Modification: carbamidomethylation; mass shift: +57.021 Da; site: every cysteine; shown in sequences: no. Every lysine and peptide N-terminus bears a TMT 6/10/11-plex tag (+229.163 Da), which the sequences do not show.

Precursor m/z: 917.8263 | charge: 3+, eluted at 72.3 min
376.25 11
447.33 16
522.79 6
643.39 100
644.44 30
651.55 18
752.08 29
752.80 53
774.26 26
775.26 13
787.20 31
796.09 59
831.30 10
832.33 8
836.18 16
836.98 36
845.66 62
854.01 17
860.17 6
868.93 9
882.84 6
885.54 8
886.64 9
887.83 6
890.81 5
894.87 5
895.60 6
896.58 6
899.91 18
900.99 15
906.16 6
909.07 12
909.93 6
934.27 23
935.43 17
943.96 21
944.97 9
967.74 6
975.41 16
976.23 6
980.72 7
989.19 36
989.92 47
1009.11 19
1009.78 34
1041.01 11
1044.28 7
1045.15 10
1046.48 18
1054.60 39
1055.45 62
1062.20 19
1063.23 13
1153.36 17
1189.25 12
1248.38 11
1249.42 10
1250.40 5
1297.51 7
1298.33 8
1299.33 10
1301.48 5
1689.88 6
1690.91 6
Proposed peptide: VKTEQQESDSVQCMPVAK (0.99)
Modified residues: only the fixed ones; Formula: C108[13C]12H202N27[15N]3O38S2; Calculated monoisotopic mass: 2750.4551 Da; Error: +0.7 ppm; Bond coverage: 11 of 17; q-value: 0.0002; Protein: Nucleus accumbens-associated protein 1 (NACC1, Q96RE7); Location: 166-183; Order taken from the database: V1-T3, E4-Q5, Q6-E7, S8-D9, P15-V16
Assigned peaks: 643.39 = y4; 845.66 = b11(2+); 1055.45 = b14(2+); 796.09 = b10(2+); 752.80 = b9(2+); 989.92 = b13(2+); 787.20 = b3; 644.44 = y4 isotope; 774.26 = y5; 934.27 = y6; 1062.20 = y7; 1046.48 = b14-NH3(2+) or b14-H2O(2+); 651.55 = b7(2+); 935.43 = y6 isotope; 1153.36 = b16(2+); 854.01 = y13(2+); 836.18 = b11-H2O(2+); 447.33 = y2; 775.26 = y5 isotope; 1063.23 = y7 isotope; 1248.38 = y9; 376.25 = y1; 1249.42 = y9 isotope; 522.79 = b5(2+); 1689.88 = b11; 1690.91 = b11 isotope; 1301.48 = b7

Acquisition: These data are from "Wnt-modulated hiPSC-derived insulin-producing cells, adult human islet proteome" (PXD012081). The biological source of the sample is Homo sapiens. Proteins were cut into peptides with trypsin. For these measurements the instrument was Orbitrap Fusion and fragmentation was done by CID. Fragments were measured at unit resolution, so match them within 0.5 m/z.